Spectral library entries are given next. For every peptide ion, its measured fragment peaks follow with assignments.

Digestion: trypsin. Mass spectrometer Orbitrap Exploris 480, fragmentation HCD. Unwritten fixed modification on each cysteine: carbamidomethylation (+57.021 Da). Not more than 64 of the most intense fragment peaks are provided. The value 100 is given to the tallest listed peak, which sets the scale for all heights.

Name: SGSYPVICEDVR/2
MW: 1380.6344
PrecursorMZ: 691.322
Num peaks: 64
110.07 4
120.08 11
129.10 16
136.08 62 imm(Y)
145.06 6 b2+
147.11 8
169.13 12
175.12 10 y1+
186.12 7
197.09 4
197.13 12
199.11 6
201.12 10
214.09 27
214.12 32
223.11 7
229.12 6
231.11 4
232.09 21 b3+
274.19 26 y2+
295.11 5
328.16 8
346.18 8
347.23 14
349.15 12
367.16 9
377.14 8 b4-H2O+
429.21 20
447.22 30 SYPV internal
494.25 19 y8++
494.31 6
510.27 9
518.30 7
528.28 33
536.31 5
546.29 19
570.27 4
575.78 4 y9++
576.28 5 y9++ M+1
585.83 9
595.34 6
627.33 8
642.85 5
674.39 24
678.29 19 y5+
683.35 5
699.31 5
714.31 5 PVICED internal
791.37 29 y6+
800.43 8
803.41 4
830.90 5
866.42 13
890.44 13 y7+
901.48 20
904.45 6
922.96 6
956.45 5
987.49 100 y8+
1014.56 8
1062.53 5
1071.58 35
1090.51 19
1170.65 16
Assignment confidence: high, 99%

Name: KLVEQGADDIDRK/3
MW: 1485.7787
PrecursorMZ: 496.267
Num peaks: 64
101.07 14 imm(Q)
101.11 7 a1+
102.05 24 imm(E)
110.07 15
120.08 16
129.10 100 y1-H2O+
130.09 7 y1-NH3+
133.04 7
136.08 8
143.12 10
147.11 16 y1+
152.11 14 y2++
157.13 13
175.12 21
185.13 13
185.16 10
197.16 7
201.12 9
234.12 10
266.17 12 y4++
303.21 18 y2+
312.18 8
323.68 11 y5++
331.20 10
341.26 8 b3+
361.20 8
381.19 12 y6++
395.23 8
404.23 23
411.21 18
415.69 14
418.24 24 y3+
439.75 17
448.23 8
464.30 26
464.74 8
470.15 7
470.30 8 b4+
487.33 9
490.59 24 p-NH3+++
500.74 13 y9-NH3++
509.25 8 y9++
524.34 14
531.32 19 y4+
556.25 8
558.37 7
564.77 11 y10-H2O++
573.77 12 y10++
574.27 9
574.58 15
583.23 8
623.31 26 y11++
638.35 8 b6-NH3+
646.35 24 y5+
655.38 20 b6+
659.43 12
660.42 18
661.40 14
679.85 20 y12++
761.38 43 y6+
807.46 12
832.41 7 y7+
889.43 21 y8+
956.47 11 b9+
Assignment confidence: high, 99%

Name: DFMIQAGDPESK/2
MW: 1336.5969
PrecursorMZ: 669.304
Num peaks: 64
104.05 10 imm(M)
105.07 10
120.08 49 imm(F)
129.10 100 y1-H2O+
130.09 12 y1-NH3+
136.08 29
147.11 28 y1+
171.08 10
173.13 11
175.12 18
183.15 11
187.14 10
188.10 17
199.18 11
201.12 15
215.14 12
216.10 23
226.12 19
235.11 22 a2+
263.10 33 b2+
272.17 10
299.13 14
315.20 22
394.14 17 b3+
428.29 14
460.24 28 y4+
513.32 12
514.32 14
556.29 23
569.27 14
579.32 10
591.28 12
605.34 36
612.79 29
632.29 11 y6+
660.34 15
674.87 32
703.32 17 y7+
708.37 16
710.42 31
731.41 10
758.46 25
759.47 11
764.44 11
767.39 13
768.40 17
814.36 15 y8-NH3+
831.39 17
832.42 10
880.51 24
881.48 23
887.47 10
888.46 20
889.46 30
944.47 13 y9+
951.49 10
1018.50 14
1019.50 15
1089.59 12
1109.59 38
1111.55 24
1208.66 16
1223.59 19
1348.74 16
Assignment confidence: high, 99%

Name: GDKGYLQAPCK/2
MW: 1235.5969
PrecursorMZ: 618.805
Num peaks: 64
101.07 8 imm(Q)
104.05 3
110.07 11
115.09 3
127.05 3
129.10 100 y1-H2O+
130.09 8 y1-NH3+
136.08 18 imm(Y)
147.11 17 y1+
157.13 4
175.12 3
186.12 3 KG internal
187.14 10
215.14 5
226.12 11
230.09 4 PC-CO internal
244.13 6 DK internal
258.09 10 PC internal
283.14 11 b3-H2O+
307.14 12 y2+
313.19 3 LQA internal
340.16 8 b4-H2O+
358.17 11 b4+
386.18 4 y3-H2O+
404.20 67 y3+
475.23 28 y4+
493.24 7 a5+
501.76 8
512.24 6
521.23 9 b5+
524.27 4 y9-NH3++
525.76 6
526.27 6
532.78 30 y9++
556.93 3
557.26 4
559.27 7
579.29 6
585.29 3
586.28 8
586.32 7
586.81 4
590.30 4 y10++
603.29 12 y5+
606.33 3 a6+
609.80 12 p-H2O++
610.30 11 p-NH3++
616.78 10
634.32 8 b6+
661.37 4
698.32 9
716.38 27 y6+
762.37 8
796.41 4
815.41 3 b8-H2O+
816.39 4 b8-NH3+
833.42 13 b8+
860.40 5
879.44 17 y7+
936.46 61 y8+
959.46 5
1023.47 7
1050.52 4
1090.50 4 b10+
Assignment confidence: high, 99%

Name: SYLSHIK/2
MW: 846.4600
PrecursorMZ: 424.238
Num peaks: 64
102.05 7
110.07 13 imm(H)
113.07 2
120.08 6
126.05 1
129.10 11 y1-H2O+
130.09 4 y1-NH3+
133.04 5
136.08 17 imm(Y)
147.11 7 y1+
171.08 2
173.13 15 LS-CO internal
175.12 6
178.09 5
183.11 2 LS-H2O internal
189.09 2
199.07 2
201.12 13 LS internal
217.08 1
223.11 100 a2+
223.15 2 HI-CO internal
225.10 6 SH internal
229.12 4
233.16 1
249.16 3
251.10 17 b2+
251.15 3 HI internal
260.20 6 y2+
267.11 2
299.19 2 y5++
312.18 2
320.17 3 LSH-H2O internal
331.69 3
338.18 19 LSH internal
363.69 5
369.20 7
380.72 5 y6++
397.26 6 y3+
415.23 1 p-H2O++
427.14 3
451.27 9 LSHI internal
457.24 2
482.28 7
484.29 22 y4+
489.24 2
541.18 3
553.76 1
565.32 1
570.26 1
579.36 3 y5-H2O+
586.33 2
593.26 1
597.37 54 y5+
601.78 5
625.26 2
633.78 6
662.37 8
701.83 1
726.37 7
741.30 2
760.43 5 y6+
776.42 3
840.42 2
852.33 2
Assignment confidence: high, 99%